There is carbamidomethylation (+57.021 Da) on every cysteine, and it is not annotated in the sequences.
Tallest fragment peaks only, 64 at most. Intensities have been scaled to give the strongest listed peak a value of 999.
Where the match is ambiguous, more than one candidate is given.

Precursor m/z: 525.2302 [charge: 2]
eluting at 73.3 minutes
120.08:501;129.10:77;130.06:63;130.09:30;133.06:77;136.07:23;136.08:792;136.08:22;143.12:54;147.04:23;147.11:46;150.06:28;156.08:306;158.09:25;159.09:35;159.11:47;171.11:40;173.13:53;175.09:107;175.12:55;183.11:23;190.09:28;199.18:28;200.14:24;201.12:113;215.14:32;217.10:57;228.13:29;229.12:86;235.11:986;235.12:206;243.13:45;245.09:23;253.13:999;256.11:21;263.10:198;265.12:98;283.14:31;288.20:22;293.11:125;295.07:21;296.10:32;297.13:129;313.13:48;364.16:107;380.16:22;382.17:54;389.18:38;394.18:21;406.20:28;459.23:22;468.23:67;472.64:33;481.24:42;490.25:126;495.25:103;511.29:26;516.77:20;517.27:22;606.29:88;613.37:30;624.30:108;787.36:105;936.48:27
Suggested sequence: DFYELEPH, secure
Modifications: none | Calculated mass: 1048.4502 Da | Matched intensity: 71% | Cleavages seen: 6 of 7 | Specificity: one end was not made by the enzyme | Order taken from the database: D1-F2
Labelled peaks: 120.08 (immonium F); 136.08 (immonium Y); 156.08 (y1); 215.14 (internal EL-CO); 235.11 (a2); 235.12 (y2-H2O); 243.13 (internal EL); 245.09 (b2-H2O); 253.13 (y2); 263.10 (b2); 265.12 (internal YE-CO); 293.11 (internal YE); 364.16 (y3-H2O); 382.17 (y3); 394.18 (y6^2+); 406.20 (internal YEL); 495.25 (y4); 606.29 (y5-H2O); 624.30 (y5); 787.36 (y6)

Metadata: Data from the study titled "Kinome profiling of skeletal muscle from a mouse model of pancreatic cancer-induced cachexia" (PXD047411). The biological material was derived from Mus musculus. The sample: strain: C57BL/6J; material: quadriceps muscle; extract: multiplexed kinase inhibitor bead enrichment. The proteins underwent trypsin digestion. Fragmentation by HCD; spectra measured on Q Exactive HF.